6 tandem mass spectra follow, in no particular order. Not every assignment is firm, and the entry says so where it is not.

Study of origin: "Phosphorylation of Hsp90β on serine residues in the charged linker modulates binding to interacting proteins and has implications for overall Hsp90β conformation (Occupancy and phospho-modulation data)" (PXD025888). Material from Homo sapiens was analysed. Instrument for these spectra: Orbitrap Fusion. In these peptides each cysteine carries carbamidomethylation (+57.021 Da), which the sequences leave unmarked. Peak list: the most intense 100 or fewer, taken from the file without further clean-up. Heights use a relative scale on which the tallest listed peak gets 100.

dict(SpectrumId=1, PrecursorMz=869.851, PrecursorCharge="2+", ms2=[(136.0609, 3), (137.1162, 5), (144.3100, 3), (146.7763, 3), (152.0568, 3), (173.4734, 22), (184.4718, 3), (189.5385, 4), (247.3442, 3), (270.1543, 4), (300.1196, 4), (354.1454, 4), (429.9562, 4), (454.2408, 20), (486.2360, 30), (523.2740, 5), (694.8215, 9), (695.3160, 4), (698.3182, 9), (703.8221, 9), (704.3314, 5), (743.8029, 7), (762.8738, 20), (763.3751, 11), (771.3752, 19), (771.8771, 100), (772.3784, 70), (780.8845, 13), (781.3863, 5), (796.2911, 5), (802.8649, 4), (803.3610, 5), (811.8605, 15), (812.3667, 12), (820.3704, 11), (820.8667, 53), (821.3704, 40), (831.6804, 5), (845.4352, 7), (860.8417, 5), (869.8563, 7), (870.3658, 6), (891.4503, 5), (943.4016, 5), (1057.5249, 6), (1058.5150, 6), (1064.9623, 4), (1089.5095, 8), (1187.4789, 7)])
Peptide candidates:
* R(+10.01)SYS(+79.97)PDGK(+8.01)ES(+79.97)PSDK(+8.01), probability 0.85
* R(+10.01)S(+79.97)YSPDGK(+8.01)ES(+79.97)PSDK(+8.01), probability 0.15
Matched intensity: 38% | Cleavages seen: 3 of 13
Fragment assignments, assuming the first: precursor-H3PO4++ 820.87; precursor-H3PO4++ isotope 821.37; b4-H3PO4 486.24; y4 454.24; b6-H3PO4 698.32; b10-H3PO4 1187.48; precursor++ 869.86; y8-H3PO4 845.44; b13-H3PO4++ 743.80; y10-H3PO4 isotope 1058.52; y10-H3PO4 1057.52; precursor++ isotope 870.37; y1-H2O 137.12; b8-H3PO4 891.45; b6 796.29; y8 943.40; precursor-H2O++ 860.84; y5-H3PO4 523.27; y2 270.15; internal-PSD 300.12

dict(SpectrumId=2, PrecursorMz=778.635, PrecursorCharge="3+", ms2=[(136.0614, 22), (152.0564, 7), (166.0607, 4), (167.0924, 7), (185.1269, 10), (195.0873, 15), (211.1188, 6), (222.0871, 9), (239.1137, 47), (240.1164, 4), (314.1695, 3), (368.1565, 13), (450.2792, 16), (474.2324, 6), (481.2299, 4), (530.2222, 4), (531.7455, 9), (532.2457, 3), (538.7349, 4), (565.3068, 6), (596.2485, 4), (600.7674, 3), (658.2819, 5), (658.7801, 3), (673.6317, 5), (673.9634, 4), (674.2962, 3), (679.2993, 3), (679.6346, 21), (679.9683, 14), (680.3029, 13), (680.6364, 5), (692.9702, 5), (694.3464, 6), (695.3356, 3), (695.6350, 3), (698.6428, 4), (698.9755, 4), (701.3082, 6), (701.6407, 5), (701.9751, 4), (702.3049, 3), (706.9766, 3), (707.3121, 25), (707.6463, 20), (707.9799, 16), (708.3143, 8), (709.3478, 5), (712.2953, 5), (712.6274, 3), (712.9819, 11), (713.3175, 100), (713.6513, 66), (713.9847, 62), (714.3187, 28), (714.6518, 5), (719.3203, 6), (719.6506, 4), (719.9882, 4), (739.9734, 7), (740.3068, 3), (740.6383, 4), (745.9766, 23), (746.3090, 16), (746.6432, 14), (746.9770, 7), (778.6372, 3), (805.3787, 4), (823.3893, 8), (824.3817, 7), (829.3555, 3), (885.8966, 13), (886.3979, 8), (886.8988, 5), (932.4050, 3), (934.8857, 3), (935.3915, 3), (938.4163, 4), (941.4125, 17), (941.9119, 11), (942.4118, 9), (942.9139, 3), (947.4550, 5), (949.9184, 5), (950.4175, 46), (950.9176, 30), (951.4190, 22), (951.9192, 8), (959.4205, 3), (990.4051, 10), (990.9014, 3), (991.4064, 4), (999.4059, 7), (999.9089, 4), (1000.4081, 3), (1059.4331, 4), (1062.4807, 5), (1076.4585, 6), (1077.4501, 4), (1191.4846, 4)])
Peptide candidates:
* THELR(+10.01)QGDDS(+79.97)S(+79.97)DEEDK(+8.01)ER(+10.01), probability 0.99
Matched intensity: 23% | Cleavages seen: 11 of 17
Fragment assignments: b2 239.11; precursor-H3PO4+++ 745.98; y3 450.28; precursor-H3PO4+++ isotope 746.31; precursor-H3PO4+++ 2nd isotope 746.64; b3 368.16; y1 185.13; b9++ 531.75; y6 823.39; precursor-H3PO4+++ 3rd isotope 746.98; y16-H3PO4++ 999.41; y6 isotope 824.38; b8++ 474.23; a2 211.12; y4 565.31; y5 694.35; b8 947.46; b9 1062.48; y16-H3PO4++ isotope 999.91; b2 isotope 240.12; y7 938.42; y6-H2O 805.38; y15-H3PO4++ 934.89; b9++ isotope 532.25; precursor+++ 778.64; y16-H3PO4++ 2nd isotope 1000.41; y2 314.17; y15-H3PO4++ isotope 935.39

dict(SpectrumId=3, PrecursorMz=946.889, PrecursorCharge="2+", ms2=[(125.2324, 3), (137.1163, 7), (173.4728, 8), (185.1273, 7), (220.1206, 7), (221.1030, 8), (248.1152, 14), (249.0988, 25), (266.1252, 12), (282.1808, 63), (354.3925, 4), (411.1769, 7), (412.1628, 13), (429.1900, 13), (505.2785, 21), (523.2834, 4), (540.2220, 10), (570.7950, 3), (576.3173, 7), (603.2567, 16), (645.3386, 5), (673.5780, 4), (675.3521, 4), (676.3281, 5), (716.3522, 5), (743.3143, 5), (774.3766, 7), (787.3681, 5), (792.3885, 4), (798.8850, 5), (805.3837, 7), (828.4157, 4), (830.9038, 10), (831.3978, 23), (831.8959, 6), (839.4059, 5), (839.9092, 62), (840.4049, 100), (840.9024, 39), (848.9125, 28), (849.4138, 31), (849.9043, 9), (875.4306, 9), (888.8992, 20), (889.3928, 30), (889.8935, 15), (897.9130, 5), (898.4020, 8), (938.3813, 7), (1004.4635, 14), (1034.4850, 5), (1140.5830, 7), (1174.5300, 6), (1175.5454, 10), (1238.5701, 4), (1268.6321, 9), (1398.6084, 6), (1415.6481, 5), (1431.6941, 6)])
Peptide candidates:
* QHYQK(+8.01)ETES(+79.97)APGS(+79.97)PR(+10.01), probability 0.50
* QHYQK(+8.01)ET(+79.97)ESAPGS(+79.97)PR(+10.01), probability 0.50
Fragment assignments, assuming the first: y2 282.18; b2-NH3 249.10; y5-H3PO4 505.28; y5 603.26; b2-H2O 248.12; b3-NH3 412.16; b3 429.19; b2 266.13; b4-NH3 540.22; y6-H3PO4 576.32; y1 185.13; precursor-NH3++ 938.38; b3-H2O 411.18; y7-H3PO4 743.31; b5-NH3 676.33; b8-H2O 1034.49; b5-H2O 675.35

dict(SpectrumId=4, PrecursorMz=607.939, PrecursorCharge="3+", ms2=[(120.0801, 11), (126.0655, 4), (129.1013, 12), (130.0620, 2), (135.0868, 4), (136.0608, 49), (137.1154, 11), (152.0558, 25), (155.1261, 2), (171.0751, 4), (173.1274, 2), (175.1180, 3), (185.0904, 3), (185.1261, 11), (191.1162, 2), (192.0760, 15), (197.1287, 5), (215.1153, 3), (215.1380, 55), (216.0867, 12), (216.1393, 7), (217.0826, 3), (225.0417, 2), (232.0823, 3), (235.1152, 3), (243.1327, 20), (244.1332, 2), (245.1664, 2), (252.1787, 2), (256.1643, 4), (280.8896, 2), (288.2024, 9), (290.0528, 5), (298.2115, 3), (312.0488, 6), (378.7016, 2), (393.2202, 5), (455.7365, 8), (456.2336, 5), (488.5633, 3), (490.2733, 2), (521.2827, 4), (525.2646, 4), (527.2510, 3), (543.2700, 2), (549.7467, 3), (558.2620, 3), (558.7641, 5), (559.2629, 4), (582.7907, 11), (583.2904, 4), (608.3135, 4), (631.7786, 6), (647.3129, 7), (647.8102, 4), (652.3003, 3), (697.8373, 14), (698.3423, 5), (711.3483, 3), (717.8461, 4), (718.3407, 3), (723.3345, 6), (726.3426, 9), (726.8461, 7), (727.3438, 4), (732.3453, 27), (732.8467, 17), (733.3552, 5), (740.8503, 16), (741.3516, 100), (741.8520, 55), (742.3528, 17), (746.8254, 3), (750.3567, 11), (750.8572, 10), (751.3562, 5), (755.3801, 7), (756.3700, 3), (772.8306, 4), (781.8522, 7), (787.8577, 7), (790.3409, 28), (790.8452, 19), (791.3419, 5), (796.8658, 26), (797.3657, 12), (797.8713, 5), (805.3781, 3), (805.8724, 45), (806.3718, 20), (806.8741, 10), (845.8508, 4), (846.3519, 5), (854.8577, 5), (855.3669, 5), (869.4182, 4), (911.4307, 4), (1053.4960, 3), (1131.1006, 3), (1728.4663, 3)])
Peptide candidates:
* LESTES(+79.97)R(+10.01)SSFSQHAR(+10.01), probability 0.75
* LESTESR(+10.01)SS(+79.97)FSQHAR(+10.01), probability 0.15
* LESTESR(+10.01)S(+79.97)SFSQHAR(+10.01), probability 0.10
Fragment assignments, assuming the first: y13-H3PO4++ 741.35; y13-H3PO4++ isotope 741.85; a2 215.14; y14-H3PO4++ 805.87; y13++ 790.34; y14-H3PO4++ isotope 806.37; b2 243.13; y13++ isotope 790.85; y13-H3PO4++ 2nd isotope 742.35; y12-H3PO4++ 697.84; y1 185.13; y10-H3PO4++ 582.79; imm. F 120.08; y14-H3PO4++ 2nd isotope 806.87; y6 755.38; a2 isotope 216.14; y11-H3PO4++ 647.31; y10++ 631.78; y13++ 2nd isotope 791.34; b10-H3PO4++ 558.76; y3 393.22; y14++ 854.86; y12-H3PO4++ isotope 698.34; y14-H2O++ isotope 846.35; y14++ isotope 855.37; y10-H3PO4++ isotope 583.29; y14-H2O++ 845.85; y4 521.28; b10-H3PO4++ isotope 559.26; y11-H3PO4++ isotope 647.81; y8-H2O 911.43; y2 256.16; y12++ 746.83; internal-ES 217.08; b2 isotope 244.13

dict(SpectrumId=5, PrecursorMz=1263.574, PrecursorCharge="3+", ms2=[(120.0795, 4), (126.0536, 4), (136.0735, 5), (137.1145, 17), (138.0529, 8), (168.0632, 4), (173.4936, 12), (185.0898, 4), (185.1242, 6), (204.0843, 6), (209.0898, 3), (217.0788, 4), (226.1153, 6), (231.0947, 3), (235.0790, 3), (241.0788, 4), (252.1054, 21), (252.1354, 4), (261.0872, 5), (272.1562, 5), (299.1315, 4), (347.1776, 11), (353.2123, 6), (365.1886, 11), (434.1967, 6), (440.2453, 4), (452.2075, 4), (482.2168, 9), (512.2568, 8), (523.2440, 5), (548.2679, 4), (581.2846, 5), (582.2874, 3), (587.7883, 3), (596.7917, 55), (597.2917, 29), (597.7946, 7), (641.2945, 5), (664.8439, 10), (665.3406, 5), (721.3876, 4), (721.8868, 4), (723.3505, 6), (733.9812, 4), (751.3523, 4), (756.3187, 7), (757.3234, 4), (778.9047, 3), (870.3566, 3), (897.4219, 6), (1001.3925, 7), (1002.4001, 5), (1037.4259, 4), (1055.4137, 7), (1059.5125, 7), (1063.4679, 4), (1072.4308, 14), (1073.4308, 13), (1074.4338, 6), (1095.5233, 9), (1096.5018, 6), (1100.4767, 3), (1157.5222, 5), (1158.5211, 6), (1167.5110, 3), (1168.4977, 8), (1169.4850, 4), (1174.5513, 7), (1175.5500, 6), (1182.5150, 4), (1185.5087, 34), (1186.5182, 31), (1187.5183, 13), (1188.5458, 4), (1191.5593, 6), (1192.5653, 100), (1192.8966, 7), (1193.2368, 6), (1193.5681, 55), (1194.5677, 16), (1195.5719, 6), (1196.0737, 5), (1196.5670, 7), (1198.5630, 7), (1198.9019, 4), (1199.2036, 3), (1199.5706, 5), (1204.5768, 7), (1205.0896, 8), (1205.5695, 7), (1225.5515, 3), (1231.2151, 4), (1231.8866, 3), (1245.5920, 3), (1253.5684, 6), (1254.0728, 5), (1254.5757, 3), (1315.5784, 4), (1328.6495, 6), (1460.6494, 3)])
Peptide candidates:
* HNLFEDNMALPS(+79.97)ESVSS(+79.97)LTDLK(+8.01)PPTGSNQASPAR(+10.01), probability 0.15
* HNLFEDNMALPS(+79.97)ESVS(+79.97)SLTDLK(+8.01)PPTGSNQASPAR(+10.01), probability 0.15
* HNLFEDNMALPSES(+79.97)VSS(+79.97)LTDLK(+8.01)PPTGSNQASPAR(+10.01), probability 0.15
* HNLFEDNMALPS(+79.97)ES(+79.97)VSSLTDLK(+8.01)PPTGSNQASPAR(+10.01), probability 0.15
Fragment assignments, assuming the first: y12 1192.57; y12++ 596.79; y12 isotope 1193.57; b10 1185.51; b10 isotope 1186.52; y12++ isotope 597.29; b2 252.11; y12 2nd isotope 1194.57; b9 1072.43; b10 2nd isotope 1187.52; b9 isotope 1073.43; b3-H2O 347.18; b3 365.19; y13++ 664.84; y11 1095.52; b10-NH3 1168.50; b4 512.26; b6 756.32; b8 1001.39; y12-H2O 1174.55; y12++ 2nd isotope 597.79; b9-NH3 1055.41; y1 185.12; y9 897.42; b9 2nd isotope 1074.43; y24-H3PO4++ 1253.57; a10 isotope 1158.52; y12-H2O isotope 1175.55; y3 353.21; y12 3rd isotope 1195.57; b8 isotope 1002.40; b5 641.29; y13++ isotope 665.34; a10 1157.52; y24-H3PO4++ isotope 1254.07; b10-NH3 isotope 1169.49; y14++ 721.39; imm. F 120.08; y4 440.25; b6 isotope 757.32; y11++ 548.27; internal-ES 217.08; y14++ isotope 721.89; internal-SP 185.09; y12-H2O++ 587.79; b7 870.36; y24-H3PO4++ 2nd isotope 1254.58; y15++ 778.90; b10-H2O 1167.51; b2-NH3 235.08

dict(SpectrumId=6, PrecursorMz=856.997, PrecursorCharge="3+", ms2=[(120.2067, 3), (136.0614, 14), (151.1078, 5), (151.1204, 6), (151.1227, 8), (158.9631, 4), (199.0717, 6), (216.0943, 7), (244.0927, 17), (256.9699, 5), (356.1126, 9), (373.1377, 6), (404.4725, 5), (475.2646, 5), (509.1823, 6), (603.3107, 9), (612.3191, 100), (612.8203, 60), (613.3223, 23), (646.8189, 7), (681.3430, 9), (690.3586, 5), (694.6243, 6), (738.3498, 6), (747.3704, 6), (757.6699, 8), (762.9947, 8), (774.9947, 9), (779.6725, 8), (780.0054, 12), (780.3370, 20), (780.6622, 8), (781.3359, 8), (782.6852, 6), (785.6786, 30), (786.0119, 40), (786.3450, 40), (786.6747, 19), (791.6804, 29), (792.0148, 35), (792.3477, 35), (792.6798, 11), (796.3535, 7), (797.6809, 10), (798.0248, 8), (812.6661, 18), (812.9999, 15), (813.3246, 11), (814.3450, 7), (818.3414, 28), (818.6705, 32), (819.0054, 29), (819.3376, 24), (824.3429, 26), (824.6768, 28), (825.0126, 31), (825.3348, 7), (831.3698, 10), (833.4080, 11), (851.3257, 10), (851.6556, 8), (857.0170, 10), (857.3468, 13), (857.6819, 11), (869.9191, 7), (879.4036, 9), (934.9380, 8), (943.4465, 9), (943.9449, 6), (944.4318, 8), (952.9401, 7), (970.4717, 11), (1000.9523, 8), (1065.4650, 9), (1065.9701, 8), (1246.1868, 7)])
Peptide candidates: unassigned